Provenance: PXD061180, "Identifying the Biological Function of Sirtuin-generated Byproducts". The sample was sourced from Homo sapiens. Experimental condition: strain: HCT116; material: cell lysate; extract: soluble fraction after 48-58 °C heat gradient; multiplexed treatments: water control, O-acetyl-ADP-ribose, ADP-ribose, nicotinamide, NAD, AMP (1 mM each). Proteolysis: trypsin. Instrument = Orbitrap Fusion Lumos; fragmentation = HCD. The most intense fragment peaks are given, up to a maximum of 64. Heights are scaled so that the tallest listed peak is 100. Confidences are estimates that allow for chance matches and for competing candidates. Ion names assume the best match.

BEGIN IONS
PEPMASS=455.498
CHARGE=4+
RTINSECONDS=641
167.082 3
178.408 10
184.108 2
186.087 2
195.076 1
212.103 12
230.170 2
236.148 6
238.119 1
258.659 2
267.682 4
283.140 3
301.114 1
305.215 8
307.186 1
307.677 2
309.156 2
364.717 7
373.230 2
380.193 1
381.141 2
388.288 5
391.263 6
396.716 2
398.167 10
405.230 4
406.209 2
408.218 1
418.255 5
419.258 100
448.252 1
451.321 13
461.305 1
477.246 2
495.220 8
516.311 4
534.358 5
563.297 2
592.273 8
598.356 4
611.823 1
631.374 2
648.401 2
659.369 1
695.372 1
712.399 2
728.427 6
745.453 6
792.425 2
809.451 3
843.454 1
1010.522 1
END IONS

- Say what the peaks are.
  184.108	internal-PN-CO
186.087	internal-NA
212.103	internal-PN
283.140	internal-PNA
301.114	internal-NAD
305.215	tag ion
309.156	internal-PPN
373.230	y4-CH4SO++
380.193	internal-PPNA
391.263	a1
396.716	y4-NH3++
398.167	internal-PNAD
405.230	y4++
406.209	internal-PPPN
419.258	b1
451.321	y1
477.246	internal-PPPNA
495.220	internal-PPNAD
516.311	b2
534.358	y2-CH4SO
592.273	internal-PPPNAD
598.356	y2
648.401	y3-CH4SO
695.372	y3-NH3
712.399	y3
745.453	y4-CH4SO
792.425	y4-NH3
809.451	y4
1010.522	b7

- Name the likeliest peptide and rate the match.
  1. (tmtpro)-NPPPNADPNM(ox)K(tmtpro) - 99%

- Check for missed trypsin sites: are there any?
  None were missed.